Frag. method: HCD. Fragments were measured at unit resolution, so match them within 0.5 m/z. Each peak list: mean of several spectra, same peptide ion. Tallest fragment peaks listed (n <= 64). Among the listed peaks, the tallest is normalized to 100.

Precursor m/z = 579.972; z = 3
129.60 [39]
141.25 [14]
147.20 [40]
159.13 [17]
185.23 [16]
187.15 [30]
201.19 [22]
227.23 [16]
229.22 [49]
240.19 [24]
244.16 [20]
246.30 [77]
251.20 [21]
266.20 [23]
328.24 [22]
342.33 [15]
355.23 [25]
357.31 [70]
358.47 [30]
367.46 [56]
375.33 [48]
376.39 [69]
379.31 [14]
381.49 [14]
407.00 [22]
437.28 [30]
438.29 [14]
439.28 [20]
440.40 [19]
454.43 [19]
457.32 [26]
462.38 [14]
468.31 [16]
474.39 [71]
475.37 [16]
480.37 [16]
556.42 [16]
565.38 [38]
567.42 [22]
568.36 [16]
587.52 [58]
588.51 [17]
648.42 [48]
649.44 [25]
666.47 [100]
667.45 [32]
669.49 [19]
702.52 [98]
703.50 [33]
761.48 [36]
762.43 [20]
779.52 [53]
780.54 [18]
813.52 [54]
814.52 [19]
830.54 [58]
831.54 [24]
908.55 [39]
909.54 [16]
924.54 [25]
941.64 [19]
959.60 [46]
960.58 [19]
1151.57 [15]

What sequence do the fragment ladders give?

Precursor: m/z 579.972; charge: 3+; neutral mass: 1736.894 Da.

For the y series, read from the C-terminus and start from water plus a proton (19.018):
y1 147.20: +128.18 = K/Q
y2 246.30: +99.10 = V
y3 375.33: +129.03 = E
y4 474.39: +99.06 = V
y5 587.52: +113.13 = L/I
y6 702.52: +115.00 = D
y7 830.54: +128.02 = K/Q
y8 959.60: +129.06 = E
Between the last y ion and the whole peptide (MH+): 778.30 = an unresolved gap

Take a proton (1.007) as the start and read the b series from the N-terminus:
b(n) 187.15: +186.14 = possibly W, or A + D, or E + G, or S + V (order not shown)
b(n) 437.28: +250.13 = possibly C + F, or C + M(+15.99), or H + L/I, or S + Y (order not shown)
b(n) 565.38: +128.10 = K/Q
b(n) 666.47: +101.09 = T
b(n) 779.52: +113.05 = L/I
b(n) 908.55: +129.03 = E
b(n) 1151.57: +243.02 = possibly D + K/Q, or E + N, or G + W, or R + S (order not shown)

What the steps support is <186.14><250.13>(K/Q)TLE(K/Q)DLVEV(K/Q); they leave the rest open. Leu and Ile weigh the same, so both are written L.

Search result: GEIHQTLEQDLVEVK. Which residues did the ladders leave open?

- GE: calculated 186.064, observed 186.14
- IH: calculated 250.143, observed 250.13
Total: 1736.894 Da calculated, 1736.894 Da from the precursor.

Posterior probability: 99%
Assignments: {"147.20": "y1+", "159.13": "a2+", "187.15": "b2+", "246.30": "y2+", "375.33": "y3+", "381.49": "b7-H2O++", "407.00": "y7-H2O++", "437.28": "b4+", "457.32": "y4-NH3+", "474.39": "y4+", "475.37": "y4+ M+1", "480.37": "y8++ or y12+++", "565.38": "b5+", "567.42": "b10-H2O++", "587.52": "y5+", "588.51": "y5+ M+1", "648.42": "b6-H2O+", "666.47": "b6+", "667.45": "b6+ M+1", "702.52": "y6+", "703.50": "y6+ M+1", "779.52": "b7+", "780.54": "b7+ M+1", "830.54": "y7+", "831.54": "y7+ M+1", "908.55": "b8+", "909.54": "b8+ M+1", "941.64": "y8-H2O+", "959.60": "y8+", "960.58": "y8+ M+1", "1151.57": "b10+"}